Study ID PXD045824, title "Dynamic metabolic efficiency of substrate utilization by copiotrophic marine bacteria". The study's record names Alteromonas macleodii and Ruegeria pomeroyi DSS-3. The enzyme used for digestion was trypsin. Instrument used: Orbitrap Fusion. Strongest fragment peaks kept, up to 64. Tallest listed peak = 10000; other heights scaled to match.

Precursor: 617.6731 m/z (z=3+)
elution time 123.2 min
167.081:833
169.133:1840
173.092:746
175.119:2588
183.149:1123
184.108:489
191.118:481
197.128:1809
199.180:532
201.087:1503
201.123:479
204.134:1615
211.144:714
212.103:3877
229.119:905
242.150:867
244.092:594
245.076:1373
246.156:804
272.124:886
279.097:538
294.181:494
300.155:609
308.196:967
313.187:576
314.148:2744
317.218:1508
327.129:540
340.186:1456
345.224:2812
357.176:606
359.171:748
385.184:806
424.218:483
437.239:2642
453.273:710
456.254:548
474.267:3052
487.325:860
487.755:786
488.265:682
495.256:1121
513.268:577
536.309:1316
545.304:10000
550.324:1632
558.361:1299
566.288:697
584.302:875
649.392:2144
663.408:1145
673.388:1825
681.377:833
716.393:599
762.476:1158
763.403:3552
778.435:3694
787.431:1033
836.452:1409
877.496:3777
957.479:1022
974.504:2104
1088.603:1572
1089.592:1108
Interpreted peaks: {"y5": 545.30, "int. PN": 212.10, "b8": 877.50, "y7": 763.40, "y4": 474.27, "y3": 345.22, "int. PPIE": 437.24, "y1": 175.12, "b6": 649.39, "y9": 974.50, "a2": 169.13, "b2": 197.13, "int. PPIEI": 550.32, "b10": 1088.60, "int. PIE": 340.19, "b5": 536.31, "b7": 762.48, "int. PPIEIL": 663.41, "int. PI-CO": 183.15, "y9-NH3": 957.48, "int. PPI": 308.20, "int. LD": 229.12, "int. AAE": 272.12, "int. PIEILD": 681.38, "y2": 246.16, "y9(2+)": 487.76, "int. PNF": 359.17, "int. PI": 211.14, "int. PIEI": 453.27, "int. AEV": 300.16, "y4-H2O": 456.25, "int. DPN": 327.13, "b3": 294.18, "int. PN-CO": 184.11, "int. LD-CO": 201.12}
Interpretation: VPPIEILDPNFAAEVAR
Posterior probability: 0.99
Elemental formula: C85H135N21O25
Precursor mass error: +2.0 ppm
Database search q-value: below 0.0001
Protein's organism: Ruegeria pomeroyi
Precursor neutral mass: 1849.997 Da
Stretches of unproven order: V1-P2, I4-E5, P9-N10, F11-A12
Likely also present: EALQAAIDEAYDAGLLGK, charge 3, m/z 616.65; its peaks: b2 201.09, y2 204.13, y3 317.22, y5 487.33, b5 513.27, y6 558.36, b6 584.30, y7 673.39, y8 836.45